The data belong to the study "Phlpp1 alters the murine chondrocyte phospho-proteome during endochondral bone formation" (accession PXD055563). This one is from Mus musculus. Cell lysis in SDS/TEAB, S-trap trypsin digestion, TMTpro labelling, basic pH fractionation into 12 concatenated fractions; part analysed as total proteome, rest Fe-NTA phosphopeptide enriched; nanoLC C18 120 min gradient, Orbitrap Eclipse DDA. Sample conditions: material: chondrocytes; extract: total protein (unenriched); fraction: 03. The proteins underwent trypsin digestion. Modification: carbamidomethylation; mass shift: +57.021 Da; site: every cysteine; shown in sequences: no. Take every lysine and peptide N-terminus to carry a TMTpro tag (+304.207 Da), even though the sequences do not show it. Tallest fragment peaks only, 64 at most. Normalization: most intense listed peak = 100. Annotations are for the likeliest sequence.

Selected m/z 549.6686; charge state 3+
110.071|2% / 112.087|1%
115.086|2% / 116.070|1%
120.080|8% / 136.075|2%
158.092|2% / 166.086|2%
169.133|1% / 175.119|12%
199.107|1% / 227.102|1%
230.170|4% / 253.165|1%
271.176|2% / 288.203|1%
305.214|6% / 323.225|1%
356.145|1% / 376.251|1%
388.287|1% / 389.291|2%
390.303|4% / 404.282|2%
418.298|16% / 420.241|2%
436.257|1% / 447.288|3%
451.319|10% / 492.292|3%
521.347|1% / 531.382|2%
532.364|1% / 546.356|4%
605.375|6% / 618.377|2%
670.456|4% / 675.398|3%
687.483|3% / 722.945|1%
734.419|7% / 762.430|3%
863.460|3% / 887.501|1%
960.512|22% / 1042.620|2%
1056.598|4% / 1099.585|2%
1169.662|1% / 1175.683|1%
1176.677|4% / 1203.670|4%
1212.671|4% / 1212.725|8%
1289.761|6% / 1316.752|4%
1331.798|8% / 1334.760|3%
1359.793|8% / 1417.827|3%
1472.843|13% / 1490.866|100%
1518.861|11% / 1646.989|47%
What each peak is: 175.119 -> y1 +R | 288.203 -> y2 +L | 492.292 -> y4 +GF | 605.375 -> y5 +L | 734.419 -> y6 +E | 863.460 -> y7 +E | 960.512 -> y8 +P | 418.298 -> b1 +I | 531.382 -> b2 +L | 687.483 -> b3 +R | 1042.620 -> b6 +PEE | 1212.725 -> b8 +LG | 1359.793 -> b9 +F | 158.092 -> y1-NH3 | 271.176 -> y2-NH3 | 1099.585 -> y9-NH3 | 1212.671 -> y10-NH3 | 670.456 -> b3-NH3 | 390.303 -> a1 | 1331.798 -> a9 | 1646.989 -> prec | 356.145 -> int PEE | 112.087 -> Imm-R-NH3 | 120.080 -> Imm-F | 305.214 -> intact tag
Sequence: ILRPEELGFLR (prob. 0.99)
PTMs: only the fixed ones
Chemical formula: C70[13C]7H128N18[15N]2O19
Error: -0.0 ppm
Share of listed intensity explained: 46%
Cleavages seen: 10 of 10
Protein: ATP-dependent RNA helicase DDX18 (Ddx18, Q8K363)
Protein positions: 519-529
Taxon: Mus musculus
Specificity: one end was not made by the enzyme
Residues the ladder does not order: none